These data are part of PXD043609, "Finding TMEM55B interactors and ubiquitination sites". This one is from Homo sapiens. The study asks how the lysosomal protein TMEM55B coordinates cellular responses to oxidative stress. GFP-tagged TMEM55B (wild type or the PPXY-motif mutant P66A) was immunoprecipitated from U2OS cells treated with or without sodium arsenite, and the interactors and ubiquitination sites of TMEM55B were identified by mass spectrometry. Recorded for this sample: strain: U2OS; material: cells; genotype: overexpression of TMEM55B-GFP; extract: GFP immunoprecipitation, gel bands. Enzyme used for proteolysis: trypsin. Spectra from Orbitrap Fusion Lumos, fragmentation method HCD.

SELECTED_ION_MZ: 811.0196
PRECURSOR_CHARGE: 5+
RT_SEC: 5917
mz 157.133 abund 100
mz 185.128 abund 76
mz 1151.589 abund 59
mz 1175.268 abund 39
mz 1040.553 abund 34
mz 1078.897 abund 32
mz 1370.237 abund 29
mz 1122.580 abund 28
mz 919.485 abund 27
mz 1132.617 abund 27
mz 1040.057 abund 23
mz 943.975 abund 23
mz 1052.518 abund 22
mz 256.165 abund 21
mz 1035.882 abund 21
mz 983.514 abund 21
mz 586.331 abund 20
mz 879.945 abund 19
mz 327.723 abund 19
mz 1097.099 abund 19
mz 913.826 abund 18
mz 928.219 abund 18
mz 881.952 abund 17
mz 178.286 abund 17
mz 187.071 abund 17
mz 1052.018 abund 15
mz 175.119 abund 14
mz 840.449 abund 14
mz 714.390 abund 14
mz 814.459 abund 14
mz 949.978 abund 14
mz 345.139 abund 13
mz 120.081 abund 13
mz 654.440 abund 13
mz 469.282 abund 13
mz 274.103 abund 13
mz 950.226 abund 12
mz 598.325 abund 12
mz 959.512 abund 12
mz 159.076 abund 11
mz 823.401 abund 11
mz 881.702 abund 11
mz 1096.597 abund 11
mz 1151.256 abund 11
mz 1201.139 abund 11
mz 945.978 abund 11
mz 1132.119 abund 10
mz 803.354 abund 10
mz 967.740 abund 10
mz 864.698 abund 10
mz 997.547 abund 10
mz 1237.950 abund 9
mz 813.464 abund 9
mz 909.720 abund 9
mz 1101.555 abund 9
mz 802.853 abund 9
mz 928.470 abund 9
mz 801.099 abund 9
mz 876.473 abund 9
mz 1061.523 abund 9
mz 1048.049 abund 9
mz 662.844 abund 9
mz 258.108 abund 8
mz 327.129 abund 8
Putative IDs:
#1 ALASGEASMEDLHPEIHALLQSAELLEEEAPDIPLRR (prob. 0.90)
Calculated mass: 4050.0368 Da | Mass error: +6.1 ppm | Matched intensity: 48% | Backbone bonds with an ion: 16 of 36 | Protein: Spatacsin (SPG11, Q96JI7) | Position in protein: 1916-1952 | Protein's organism: Homo sapiens | Precursor neutral mass: 4050.062 Da
Peak assignments: 157.133 is a2, 175.119 is y1, 185.128 is b2, 256.165 is b3, 258.108 is int(GEA), 274.103 is int(SGE), 327.723 is y5++, 345.139 is int(ASGE), 469.282 is y8++, 598.325 is y10++, 654.440 is y5, 662.844 is y11++, 840.449 is y14++, 913.826 is y24+++, 919.485 is y16++, 959.512 is y25+++, 983.514 is y17++, 1040.057 is y18++, 1040.553 is y18++ iso1, 1096.597 is y19++, 1097.099 is y19++ iso1, 1132.119 is y20++, 1132.617 is y20++ iso1, 1151.256 is y30+++, 1370.237 is y24++